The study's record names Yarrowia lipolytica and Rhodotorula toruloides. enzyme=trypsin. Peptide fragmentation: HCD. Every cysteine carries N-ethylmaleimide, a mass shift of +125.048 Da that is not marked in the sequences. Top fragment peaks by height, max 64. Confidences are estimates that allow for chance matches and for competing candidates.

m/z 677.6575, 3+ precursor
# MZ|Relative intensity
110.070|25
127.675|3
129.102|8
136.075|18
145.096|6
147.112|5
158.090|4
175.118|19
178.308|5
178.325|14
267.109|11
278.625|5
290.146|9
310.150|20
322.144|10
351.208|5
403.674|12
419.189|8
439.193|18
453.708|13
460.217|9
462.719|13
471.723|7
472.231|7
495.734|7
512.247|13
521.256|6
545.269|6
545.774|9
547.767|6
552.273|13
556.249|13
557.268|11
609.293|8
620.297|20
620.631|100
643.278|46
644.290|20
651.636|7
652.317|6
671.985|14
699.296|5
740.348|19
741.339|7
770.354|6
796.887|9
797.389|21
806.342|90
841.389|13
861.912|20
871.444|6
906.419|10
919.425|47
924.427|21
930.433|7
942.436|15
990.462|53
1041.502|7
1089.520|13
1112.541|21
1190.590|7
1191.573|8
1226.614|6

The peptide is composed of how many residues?
Residues: 18.

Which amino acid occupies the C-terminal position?
Residue: arginine (R).

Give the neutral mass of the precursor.
Mass (neutral) 2029.951 Da, computed as (m/z − 1.00728) × 3.

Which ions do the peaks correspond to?
y6 at 806.342, y8 at 990.462, y7 at 919.425, y5 at 643.278, H immonium at 110.070, b9-H2O at 924.427, b11 at 1112.541, b3 at 310.150, y16³⁺ at 620.297, y1 at 175.118, b7 at 740.348, b4 at 439.193, Y immonium at 136.075, b9 at 942.436, parent-NH3³⁺ at 671.985, b10-H2O²⁺ at 512.247, b8 at 841.389, y4 at 556.249, b5 at 552.273, b9-H2O²⁺ at 462.719, y9 at 1089.520, y6²⁺ at 403.674, internal-HE at 267.109, y5²⁺ at 322.144, y14²⁺ at 796.887, y7²⁺ at 460.217, y2 at 290.146, b6 at 609.293, y3 at 419.189, y8²⁺ at 495.734, b9²⁺ at 471.723, b10 at 1041.502, y10 at 1190.590, y9²⁺ at 545.269, a2 at 145.096, b11-H2O²⁺ at 547.767, b10²⁺ at 521.256, y4²⁺ at 278.625, y1-NH3 at 158.090

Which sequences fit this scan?
TAHELGMTTVAIYSHEDR
Assignment confidence: very high, 99%